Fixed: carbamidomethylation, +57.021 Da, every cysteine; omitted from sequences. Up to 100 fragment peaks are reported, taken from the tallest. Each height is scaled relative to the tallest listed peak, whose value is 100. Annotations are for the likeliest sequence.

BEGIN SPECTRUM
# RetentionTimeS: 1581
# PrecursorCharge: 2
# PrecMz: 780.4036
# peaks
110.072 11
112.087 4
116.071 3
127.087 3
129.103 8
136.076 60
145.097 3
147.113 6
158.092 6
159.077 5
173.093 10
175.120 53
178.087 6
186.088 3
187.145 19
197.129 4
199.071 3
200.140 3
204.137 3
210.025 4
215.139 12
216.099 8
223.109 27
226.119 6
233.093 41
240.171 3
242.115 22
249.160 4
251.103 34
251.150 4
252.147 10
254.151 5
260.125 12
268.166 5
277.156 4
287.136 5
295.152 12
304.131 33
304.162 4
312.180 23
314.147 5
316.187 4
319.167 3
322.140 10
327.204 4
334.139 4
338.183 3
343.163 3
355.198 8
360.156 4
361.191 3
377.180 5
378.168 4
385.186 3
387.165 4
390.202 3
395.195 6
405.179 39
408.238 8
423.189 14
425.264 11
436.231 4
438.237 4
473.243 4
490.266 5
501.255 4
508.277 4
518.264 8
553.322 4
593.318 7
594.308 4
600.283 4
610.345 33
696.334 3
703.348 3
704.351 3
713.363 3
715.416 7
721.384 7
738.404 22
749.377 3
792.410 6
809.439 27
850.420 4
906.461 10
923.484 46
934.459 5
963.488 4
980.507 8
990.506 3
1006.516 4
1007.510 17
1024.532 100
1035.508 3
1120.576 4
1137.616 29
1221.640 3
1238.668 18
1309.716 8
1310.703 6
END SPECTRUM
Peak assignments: -
Candidate peptides: unidentified
Observed mass: 1558.793 Da

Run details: The peptides result from digestion with trypsin. Fragmentation was carried out by HCD, with LTQ Orbitrap Elite as the instrument.